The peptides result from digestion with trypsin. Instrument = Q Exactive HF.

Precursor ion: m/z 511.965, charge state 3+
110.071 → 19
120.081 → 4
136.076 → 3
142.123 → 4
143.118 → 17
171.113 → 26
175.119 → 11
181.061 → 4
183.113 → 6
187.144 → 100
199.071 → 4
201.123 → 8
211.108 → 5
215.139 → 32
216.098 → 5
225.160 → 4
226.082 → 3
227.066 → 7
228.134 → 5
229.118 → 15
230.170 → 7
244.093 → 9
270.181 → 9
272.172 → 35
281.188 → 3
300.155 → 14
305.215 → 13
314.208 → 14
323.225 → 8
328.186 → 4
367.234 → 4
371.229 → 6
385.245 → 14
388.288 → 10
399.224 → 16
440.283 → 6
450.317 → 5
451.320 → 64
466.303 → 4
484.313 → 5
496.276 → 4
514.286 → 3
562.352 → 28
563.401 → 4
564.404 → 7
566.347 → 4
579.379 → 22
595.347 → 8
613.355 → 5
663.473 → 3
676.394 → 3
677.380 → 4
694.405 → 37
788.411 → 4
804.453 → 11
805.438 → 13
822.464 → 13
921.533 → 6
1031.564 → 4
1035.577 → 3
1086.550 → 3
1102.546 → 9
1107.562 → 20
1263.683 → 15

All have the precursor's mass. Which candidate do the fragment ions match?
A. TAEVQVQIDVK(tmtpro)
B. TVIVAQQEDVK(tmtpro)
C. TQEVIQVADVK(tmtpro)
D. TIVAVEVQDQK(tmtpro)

Candidate D. Ion types: b and y; matched: 1 for A, 4 for B, 1 for C and 10 for D.

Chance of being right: 99%
Peak labels: 187.144 [a2]; 451.320 [y1]; 694.405 [y3]; 215.139 [b2]; 562.352 [y2-NH3]; 171.113 [int VA]; 579.379 [y2]; 143.118 [int VA-CO]; 399.224 [int VAVE]; 229.118 [int VE]; 314.208 [b3]; 385.245 [b4]; 300.155 [int AVE]; 305.215 [intact tag]; 822.464 [y4]; 805.438 [y4-NH3]; 804.453 [y4-H2O]; 270.181 [int VAV]; 244.093 [int QD]; 201.123 [int VE-CO]; 595.347 [b6-H2O]; 921.533 [y5]; 484.313 [b5]; 228.134 [int VQ]; 613.355 [b6]; 211.108 [int VE-H2O]; 216.098 [int QD-CO]; 677.380 [y3-NH3]; 367.234 [b4-H2O]; 466.303 [b5-H2O]; 328.186 [int VEV]; 676.394 [y3-H2O]